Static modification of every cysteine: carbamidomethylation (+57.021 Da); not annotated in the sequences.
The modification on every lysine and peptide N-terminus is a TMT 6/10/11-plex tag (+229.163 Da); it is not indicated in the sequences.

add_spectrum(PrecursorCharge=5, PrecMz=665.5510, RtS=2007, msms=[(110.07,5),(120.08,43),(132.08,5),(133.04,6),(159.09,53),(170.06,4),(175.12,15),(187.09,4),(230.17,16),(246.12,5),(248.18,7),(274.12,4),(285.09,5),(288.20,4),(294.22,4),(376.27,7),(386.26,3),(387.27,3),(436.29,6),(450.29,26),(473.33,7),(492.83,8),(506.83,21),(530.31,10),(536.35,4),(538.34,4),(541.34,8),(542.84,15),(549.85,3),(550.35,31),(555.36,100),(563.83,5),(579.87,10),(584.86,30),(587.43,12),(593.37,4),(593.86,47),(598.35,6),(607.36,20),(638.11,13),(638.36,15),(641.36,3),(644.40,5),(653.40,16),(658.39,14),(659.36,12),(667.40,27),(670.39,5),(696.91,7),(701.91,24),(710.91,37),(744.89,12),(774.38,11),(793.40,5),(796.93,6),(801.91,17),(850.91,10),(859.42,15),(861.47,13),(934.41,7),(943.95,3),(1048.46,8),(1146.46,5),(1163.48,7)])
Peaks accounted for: 175.12 = y1 +R, 288.20 = y2 +I, 387.27 = y3 +V, 555.36 = y5 +PA, 670.39 = y6 +D, 542.84 = y8 2+ +GK, 607.36 = y9 2+ +E, 744.89 = y11 2+ +CD, 801.91 = y12 2+ +N, 859.42 = y13 2+ +D, 587.43 = b1 +K, 294.22 = b1 2+, 386.26 = b3 2+ +PS, 450.29 = b4 2+ +Q, 506.83 = b5 2+ +L, 550.35 = b6 2+ +S, 593.86 = b7 2+ +S, 667.40 = b8 2+ +F, 710.91 = b9 2+ +S, 861.47 = b11 2+ +WD, 538.34 = y5-NH3, 598.35 = y9-H2O 2+, 793.40 = y12-NH3 2+, 850.91 = y13-NH3 2+, 943.95 = y14-NH3 2+, 541.34 = b6-H2O 2+, 584.86 = b7-H2O 2+, 658.39 = b8-H2O 2+, 701.91 = b9-H2O 2+, 246.12 = internal SW-CO, 274.12 = internal SW, 530.31 = internal GKD, 120.08 = imm F, 133.04 = imm C(cam), 159.09 = imm W, 230.17 = cleaved tag
Likeliest peptide: KPSQLSSFSWDNCDEGKDPAVIR
Match confidence: almost certain, 99%
Molecular formula: C137[13C]12H234N35[15N]3O45S
Calculated mass: 3322.7225 Da
Precursor error: -1.2 ppm
Backbone bonds with an ion: 18 of 22
Precursor neutral mass: 3322.719 Da

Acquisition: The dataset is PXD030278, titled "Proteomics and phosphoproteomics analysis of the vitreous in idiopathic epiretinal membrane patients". Sample origin: Homo sapiens. Sample conditions: material: vitreous humor. Protease used: trypsin. Data were collected with HCD fragmentation on Orbitrap Exploris 480.